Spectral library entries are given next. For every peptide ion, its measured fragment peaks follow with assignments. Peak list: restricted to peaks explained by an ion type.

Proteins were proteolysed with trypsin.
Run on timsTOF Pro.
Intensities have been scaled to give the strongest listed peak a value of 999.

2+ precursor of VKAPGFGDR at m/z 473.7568
299.205 25 b3
324.657 33 y6^2
494.227 71 y4
551.255 127 y5
631.285 44 y6-NH3
648.307 999 y6
719.340 966 y7
830.411 78 y8-NH3
847.444 131 y8
ID confidence: 99%

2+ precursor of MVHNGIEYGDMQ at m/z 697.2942
278.120 61 y2
336.115 70 YGD internal
368.175 68 b3
393.138 28 y3
422.215 34 HNGI internal
450.158 39 y4
472.715 43 b8^2
482.215 117 b4
539.236 106 b5
550.238 37 b10-NH3^2
573.238 27 y10-H2O^2
613.223 124 y5
624.325 143 a6
635.294 73 b6-NH3
652.321 351 b6
742.275 36 y6
781.364 706 b7
916.428 79 a8
944.423 251 b8
983.429 51 b9-H2O
1001.440 152 b9
1098.460 83 b10-H2O
1116.479 999 b10
1163.474 25 y10
1247.517 155 b11
ID confidence: 99%